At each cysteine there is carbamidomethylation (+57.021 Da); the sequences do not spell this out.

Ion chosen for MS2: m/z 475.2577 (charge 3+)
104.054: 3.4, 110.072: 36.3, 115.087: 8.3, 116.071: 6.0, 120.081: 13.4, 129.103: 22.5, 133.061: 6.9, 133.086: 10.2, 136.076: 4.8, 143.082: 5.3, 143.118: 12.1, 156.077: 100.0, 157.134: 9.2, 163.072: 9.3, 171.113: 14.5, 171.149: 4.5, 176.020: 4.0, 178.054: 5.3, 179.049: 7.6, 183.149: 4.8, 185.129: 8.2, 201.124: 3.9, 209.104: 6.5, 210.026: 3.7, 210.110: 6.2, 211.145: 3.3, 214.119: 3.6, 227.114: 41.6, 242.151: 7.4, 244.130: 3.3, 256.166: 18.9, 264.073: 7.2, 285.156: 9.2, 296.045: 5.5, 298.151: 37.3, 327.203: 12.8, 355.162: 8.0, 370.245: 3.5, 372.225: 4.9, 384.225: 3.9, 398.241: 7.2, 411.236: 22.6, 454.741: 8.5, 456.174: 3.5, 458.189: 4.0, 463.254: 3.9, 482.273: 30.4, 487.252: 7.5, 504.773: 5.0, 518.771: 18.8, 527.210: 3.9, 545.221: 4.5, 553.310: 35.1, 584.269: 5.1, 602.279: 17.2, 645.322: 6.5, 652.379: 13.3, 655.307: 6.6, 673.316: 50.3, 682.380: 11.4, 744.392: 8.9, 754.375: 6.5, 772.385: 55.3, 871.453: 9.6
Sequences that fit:
- KSGVDDAVVAAIAAH | secure
Modified residues: none; Monoisotopic mass: 1422.7467 Da; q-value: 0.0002; Measured neutral mass: 1422.751 Da
Annotated peaks: imm. H = 110.072; internal-AA-CO = 115.087; internal-AA = 143.082; internal-AV-CO = 143.118; y1 = 156.077; internal-AI-CO = 157.134; internal-AV = 171.113; internal-AI = 185.129; y2-H2O = 209.104; y2 = 227.114; internal-VAA = 242.151; b5^2+ = 244.130; internal-AAI = 256.166; y3 = 298.151; internal-AAIA = 327.203; b4 = 372.225; y4 = 411.236; y5 = 482.273; b5 = 487.252; y6 = 553.310; b6-H2O = 584.269; b6 = 602.279; a7 = 645.322; y7 = 652.379; b7-H2O = 655.307; b7 = 673.316; a8 = 744.392; b8-H2O = 754.375; b8 = 772.385; b9 = 871.453

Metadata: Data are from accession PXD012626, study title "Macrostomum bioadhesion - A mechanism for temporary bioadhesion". Species: Macrostomum lignano. Recorded for this sample: strain: DV1; material: tail tissue; extract: deglycosylated. The digesting enzyme was Lys-N. MS2 spectra: HCD, acquired on Q Exactive.